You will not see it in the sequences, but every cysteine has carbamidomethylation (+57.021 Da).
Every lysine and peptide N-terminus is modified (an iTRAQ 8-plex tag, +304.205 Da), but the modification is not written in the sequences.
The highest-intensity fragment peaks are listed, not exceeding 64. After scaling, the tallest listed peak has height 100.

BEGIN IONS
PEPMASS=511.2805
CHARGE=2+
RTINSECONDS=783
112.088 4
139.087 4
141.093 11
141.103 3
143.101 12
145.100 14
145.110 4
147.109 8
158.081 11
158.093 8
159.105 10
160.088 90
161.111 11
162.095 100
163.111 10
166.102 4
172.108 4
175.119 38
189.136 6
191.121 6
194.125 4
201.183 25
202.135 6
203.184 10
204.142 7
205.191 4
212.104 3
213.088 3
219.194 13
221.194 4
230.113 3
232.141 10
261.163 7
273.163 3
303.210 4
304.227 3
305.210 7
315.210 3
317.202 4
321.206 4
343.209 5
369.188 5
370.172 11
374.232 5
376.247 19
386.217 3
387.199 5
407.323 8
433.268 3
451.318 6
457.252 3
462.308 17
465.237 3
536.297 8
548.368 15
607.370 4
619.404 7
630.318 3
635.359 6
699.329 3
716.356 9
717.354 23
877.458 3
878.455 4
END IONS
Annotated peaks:
* 175.119 = y1
* 387.199 = y3
* 630.318 = y6
* 536.297 = b3
* 635.359 = b4
* 158.093 = y1-17
* 369.188 = y3-18
* 370.172 = y3-17
* 607.370 = a4
* 112.088 = Imm-R-17
* 305.210 = whole tag
Sequence: SSGVPDR
Confidence: strong
PTMs: only the fixed ones | Chemical formula: C35[13C]7H72N13[15N]O15 | Calculated mass: 1020.5507 Da | Precursor mass error: -4.1 ppm | Share of listed intensity explained: 15% | Source protein: Immunoglobulin lambda variable 8-61 (IGLV8-61, A0A075B6I0) | Organism: Homo sapiens | Stretches of unproven order: S2-G3, P5-D6

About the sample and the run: organism=Homo sapiens. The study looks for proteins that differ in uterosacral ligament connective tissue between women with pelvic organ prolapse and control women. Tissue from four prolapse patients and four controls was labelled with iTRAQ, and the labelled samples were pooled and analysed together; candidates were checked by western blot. Sample conditions: material: uterosacral ligament connective tissue. Protease for the digest: trypsin. The instrument was Q Exactive.